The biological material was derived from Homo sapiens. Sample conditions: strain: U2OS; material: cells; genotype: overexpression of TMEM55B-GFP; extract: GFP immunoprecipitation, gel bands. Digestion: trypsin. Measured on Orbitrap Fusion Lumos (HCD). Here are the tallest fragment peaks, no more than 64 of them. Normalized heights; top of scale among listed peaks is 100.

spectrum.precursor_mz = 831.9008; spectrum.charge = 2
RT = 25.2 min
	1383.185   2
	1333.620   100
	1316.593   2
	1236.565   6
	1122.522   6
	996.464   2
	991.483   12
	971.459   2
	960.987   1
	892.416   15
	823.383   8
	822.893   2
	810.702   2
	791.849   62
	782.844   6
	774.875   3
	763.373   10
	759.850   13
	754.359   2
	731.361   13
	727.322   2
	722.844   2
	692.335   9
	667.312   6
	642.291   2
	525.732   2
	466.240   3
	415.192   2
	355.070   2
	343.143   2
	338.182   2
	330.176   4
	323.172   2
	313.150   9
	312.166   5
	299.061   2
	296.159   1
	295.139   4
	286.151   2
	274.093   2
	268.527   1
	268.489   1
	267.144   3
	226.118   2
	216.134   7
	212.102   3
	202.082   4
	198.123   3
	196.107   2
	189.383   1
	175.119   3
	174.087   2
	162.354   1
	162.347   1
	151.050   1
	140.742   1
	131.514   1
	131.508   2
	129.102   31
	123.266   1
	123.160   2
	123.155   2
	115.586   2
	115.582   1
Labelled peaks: 174.087 = a(2)+, 175.119 = y(1)+, 198.123 = int. SK-H2O, 202.082 = b(2)+, 212.102 = int. PN, 216.134 = int. SK, 312.166 = b(3)-H2O+, 313.150 = b(3)-NH3+, 330.176 = b(3)+, 338.182 = y(2)+, 343.143 = int. PNM, 466.240 = y(3)+, 642.291 = int. PNMVEA, 667.312 = y(11)++, 692.335 = y(5)+, 722.844 = y(12)-NH3++, 731.361 = y(12)++, 754.359 = b(7)-NH3+, 763.373 = y(6)+, 774.875 = y(13)++, 822.893 = precursor-H2O++, 823.383 = precursor-NH3++, 892.416 = y(7)+, 971.459 = b(9)+, 991.483 = y(8)+, 1122.522 = y(9)+, 1236.565 = y(10)+, 1316.593 = y(11)-NH3+, 1333.620 = y(11)+
Proposed peptide: NSKPNMVEAPEQYR (confidence 0.99)
Mods: none; Formula: C70H111N21O24S; Bonds covered: 12 of 13; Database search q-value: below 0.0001; From protein: Receptor-type tyrosine-protein phosphatase kappa (PTPRK, Q15262)